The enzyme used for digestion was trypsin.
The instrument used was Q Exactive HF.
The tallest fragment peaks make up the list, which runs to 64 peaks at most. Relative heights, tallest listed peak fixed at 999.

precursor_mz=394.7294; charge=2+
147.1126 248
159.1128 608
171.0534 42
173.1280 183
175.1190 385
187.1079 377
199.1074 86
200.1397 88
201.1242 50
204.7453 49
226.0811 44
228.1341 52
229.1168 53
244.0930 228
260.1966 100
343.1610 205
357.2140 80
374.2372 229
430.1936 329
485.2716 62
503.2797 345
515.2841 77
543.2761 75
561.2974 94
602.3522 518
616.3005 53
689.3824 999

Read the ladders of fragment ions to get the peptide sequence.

For the precursor at m/z 394.7294 in charge state 2+, the neutral mass is 787.444 Da.

y series | from C-terminus | start H2O + H+ (19.018):
y1 147.1126: +128.0948 = K
y2 260.1966: +113.0840 = L/I
y3 374.2372: +114.0406 = N
y4 503.2797: +129.0425 = E
y5 602.3522: +99.0725 = V
y6 689.3824: +87.0302 = S
From the final y ion to the full peptide (MH+): 99.07 = V

VSVENIK matches; calculated mass 787.444 Da. Telling L from I takes more than these masses.

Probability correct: 99%
Ions assigned: 147.11 -> y1, 260.20 -> y2, 374.24 -> y3, 503.28 -> y4, 602.35 -> y5, 689.38 -> y6, 187.11 -> b2, 357.21 -> y3-NH3, 485.27 -> y4-H2O, 159.11 -> a2, 200.14 -> internal-NI-CO, 201.12 -> internal-VE-CO, 226.08 -> internal-EN-H2O, 228.13 -> internal-NI, 229.12 -> internal-VE, 244.09 -> internal-EN, 343.16 -> internal-VEN, 430.19 -> internal-SVEN